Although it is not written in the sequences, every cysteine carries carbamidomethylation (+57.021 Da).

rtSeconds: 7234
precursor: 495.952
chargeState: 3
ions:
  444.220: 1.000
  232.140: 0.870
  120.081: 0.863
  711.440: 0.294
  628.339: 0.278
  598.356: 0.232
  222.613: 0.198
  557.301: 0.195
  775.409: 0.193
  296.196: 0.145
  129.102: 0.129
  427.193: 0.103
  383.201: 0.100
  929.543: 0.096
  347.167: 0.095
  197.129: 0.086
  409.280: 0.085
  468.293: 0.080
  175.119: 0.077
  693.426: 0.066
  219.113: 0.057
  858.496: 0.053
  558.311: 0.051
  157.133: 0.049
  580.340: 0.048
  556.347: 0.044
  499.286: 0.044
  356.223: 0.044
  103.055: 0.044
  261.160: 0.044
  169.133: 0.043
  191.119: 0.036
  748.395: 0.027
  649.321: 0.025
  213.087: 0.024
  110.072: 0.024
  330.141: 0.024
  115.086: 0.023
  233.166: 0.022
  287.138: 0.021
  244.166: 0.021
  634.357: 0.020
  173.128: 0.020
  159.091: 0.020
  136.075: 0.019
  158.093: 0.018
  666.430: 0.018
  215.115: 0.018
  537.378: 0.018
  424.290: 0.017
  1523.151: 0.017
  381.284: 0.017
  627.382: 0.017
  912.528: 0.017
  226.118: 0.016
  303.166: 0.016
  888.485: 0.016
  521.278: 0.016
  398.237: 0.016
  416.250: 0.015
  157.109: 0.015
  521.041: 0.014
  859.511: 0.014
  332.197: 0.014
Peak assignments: 175.119: y1 | 232.140: y2 | 347.167: y3 | 444.220: y4 | 222.613: y4^2+ | 557.301: y5 | 628.339: y6 | 775.409: y7 | 888.485: y8 | 303.166: b3 | 499.286: b5 | 598.356: b6 | 711.440: b7 | 356.223: b7^2+ | 929.543: b9 | 157.109: y1-H2O | 158.093: y1-NH3 | 215.115: y2-NH3 | 330.141: y3-NH3 | 427.193: y4-NH3 | 580.340: b6-H2O | 693.426: b7-H2O | 169.133: int(PV-CO) | 191.119: int(FA-CO) | 197.129: int(PV) | 213.087: int(PD) | 219.113: int(FA) | 233.166: int(LF-CO) | 261.160: int(LF) | 296.196: int(PVV) | 332.197: int(LFA) | 409.280: int(PVVL) | 424.290: int(KPVV) | 556.347: int(PVVLF) | 627.382: int(PVVLFA) | 120.081: imm(F)
Ranked matches:
#1 SSKPVVLFAIPDGR: 99%
Mods: none
Molecular formula: C68H112N18O19
Theoretical neutral mass: 1484.8351 Da
Matched intensity: 86%
Bonds covered: 10 of 13
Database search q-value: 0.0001
Source protein: glutamate--tRNA ligase (SHCRBa_185_C01_R_10, A0A059Q371)
Location: 696-709
Order not fixed by the main ion series: S1-K3, P4-V5

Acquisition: Proteins were subjected to digestion with trypsin. The measurements were made on Q Exactive.